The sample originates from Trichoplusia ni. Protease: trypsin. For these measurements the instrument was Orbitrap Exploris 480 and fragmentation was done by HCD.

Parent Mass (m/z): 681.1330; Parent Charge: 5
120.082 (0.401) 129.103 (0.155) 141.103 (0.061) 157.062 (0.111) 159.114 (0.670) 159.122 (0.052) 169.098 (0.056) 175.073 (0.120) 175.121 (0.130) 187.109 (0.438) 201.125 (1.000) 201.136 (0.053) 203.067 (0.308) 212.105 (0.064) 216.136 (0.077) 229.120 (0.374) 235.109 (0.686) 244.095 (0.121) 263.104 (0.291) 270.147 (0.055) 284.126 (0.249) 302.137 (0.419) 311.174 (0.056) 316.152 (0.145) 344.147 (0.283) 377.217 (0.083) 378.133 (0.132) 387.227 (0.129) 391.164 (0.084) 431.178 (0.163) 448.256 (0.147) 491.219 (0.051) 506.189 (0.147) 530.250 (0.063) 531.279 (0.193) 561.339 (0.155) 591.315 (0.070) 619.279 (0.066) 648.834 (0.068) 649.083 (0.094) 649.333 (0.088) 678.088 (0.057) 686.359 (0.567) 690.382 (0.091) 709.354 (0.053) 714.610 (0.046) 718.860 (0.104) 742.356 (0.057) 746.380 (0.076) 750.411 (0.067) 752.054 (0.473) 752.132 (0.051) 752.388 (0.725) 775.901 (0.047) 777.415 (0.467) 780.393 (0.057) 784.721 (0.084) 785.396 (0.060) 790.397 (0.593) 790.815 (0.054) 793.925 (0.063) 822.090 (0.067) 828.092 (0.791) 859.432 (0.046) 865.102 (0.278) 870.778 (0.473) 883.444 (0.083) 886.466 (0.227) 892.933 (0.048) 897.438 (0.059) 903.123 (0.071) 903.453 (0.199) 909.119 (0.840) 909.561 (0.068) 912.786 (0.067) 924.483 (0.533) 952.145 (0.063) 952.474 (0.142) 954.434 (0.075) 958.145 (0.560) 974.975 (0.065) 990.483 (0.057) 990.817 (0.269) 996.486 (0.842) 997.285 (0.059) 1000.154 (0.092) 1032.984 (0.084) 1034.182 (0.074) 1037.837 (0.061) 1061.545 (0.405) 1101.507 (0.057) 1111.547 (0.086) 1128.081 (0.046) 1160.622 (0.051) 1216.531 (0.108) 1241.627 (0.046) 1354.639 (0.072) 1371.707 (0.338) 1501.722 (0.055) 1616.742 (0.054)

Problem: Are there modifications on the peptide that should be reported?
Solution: No, none to report.

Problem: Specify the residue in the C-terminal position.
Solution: It is arginine (R).

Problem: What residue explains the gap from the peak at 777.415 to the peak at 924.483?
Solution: Observed difference: 147.068. Matching residue: phenylalanine (F). Residue mass: 147.068.

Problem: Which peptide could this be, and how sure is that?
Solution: VSDIDFDQIDNRPDGQSKPNVHFSEIATTR
Posterior probability: 99%
Competing matches: none

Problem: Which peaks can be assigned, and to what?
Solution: 175.121: y1 | 377.217: y3 | 448.256: y4 | 561.339: y5 | 690.382: y6 | 777.415: y7 | 924.483: y8 | 1061.545: y9 | 531.279: y9^2 | 1160.622: y10 | 1371.707: y12 | 686.359: y12^2 | 750.411: y13^2 | 793.925: y14^2 | 886.466: y16^2 | 591.315: y16^3 | 752.054: y20^3 | 790.397: y21^3 | 1241.627: y22^2 | 828.092: y22^3 | 870.778: y23^3 | 909.119: y24^3 | 958.145: y25^3 | 996.486: y26^3 | 1034.182: y27^3 | 187.109: b2 | 302.137: b3 | 530.250: b5 | 169.098: b2-H2O | 284.126: b3-H2O | 159.114: a2 | 175.073: internal SD-CO | 201.125: internal DI-CO | 203.067: internal SD | 212.105: internal PN | 216.136: internal SK | 229.120: internal DI | 235.109: internal FS | 244.095: internal DQ | 263.104: internal DF | 311.174: internal PNV | 316.152: internal SDI | 344.147: internal DID | 378.133: internal DFD | 387.227: internal IATT | 391.164: internal FDQ | 431.178: internal SDID | 491.219: internal DIDF | 506.189: internal DFDQ | 120.082: immonium F | 752.388: y20^3 M+1

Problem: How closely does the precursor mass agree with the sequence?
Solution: The computed m/z is 681.1330; the error is therefore +0.1 ppm.

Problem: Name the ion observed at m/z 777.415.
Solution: At m/z 777.415: y7, corresponding to the last 7 residues (SEIATTR), charge 1+.